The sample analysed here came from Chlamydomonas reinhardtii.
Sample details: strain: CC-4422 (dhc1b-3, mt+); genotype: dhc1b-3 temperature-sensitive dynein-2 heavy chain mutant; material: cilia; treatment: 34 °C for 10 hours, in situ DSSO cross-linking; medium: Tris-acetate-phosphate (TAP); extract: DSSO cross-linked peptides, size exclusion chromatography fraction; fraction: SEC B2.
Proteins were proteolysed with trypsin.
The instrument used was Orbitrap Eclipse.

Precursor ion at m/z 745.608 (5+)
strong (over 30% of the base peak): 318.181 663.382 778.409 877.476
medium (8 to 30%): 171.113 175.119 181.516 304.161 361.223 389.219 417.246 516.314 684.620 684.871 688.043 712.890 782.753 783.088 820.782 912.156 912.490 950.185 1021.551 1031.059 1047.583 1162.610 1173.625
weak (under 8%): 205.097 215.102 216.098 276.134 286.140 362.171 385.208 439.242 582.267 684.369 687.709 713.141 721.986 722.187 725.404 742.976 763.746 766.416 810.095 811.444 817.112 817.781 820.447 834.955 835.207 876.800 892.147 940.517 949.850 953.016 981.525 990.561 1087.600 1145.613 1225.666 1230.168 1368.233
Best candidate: LGFAPPSYHPTKLTVGNGKEVVGVLDGLVDFVLER
Posterior probability: 0.90
Modified residues: none
Elemental formula: C172H271N43O49
Intensity explained: 65%
Cleavages seen: 14 of 34
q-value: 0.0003
Precursor neutral mass: 3723.004 Da
Residues whose order the peaks leave open: L1-G2, P5-V24
Peak identities: 171.113 b2 | 175.119 y1 | 205.097 GF internal | 215.102 VD internal | 276.134 GFA internal | 286.140 LDG internal | 304.161 y2 | 318.181 b3 | 361.223 a4 | 362.171 VDF internal | 385.208 EVVG internal | 389.219 b4 | 417.246 y3 | 439.242 y7++ | 516.314 y4 | 582.267 PPSYH internal | 663.382 y5 | 778.409 y6 | 817.112 b24+++ | 877.476 y7 | 912.156 b27+++ | 912.490 b27+++ iso1 | 949.850 b28+++ | 950.185 b28+++ iso1 | 990.561 y8 | 1047.583 y9 | 1162.610 y10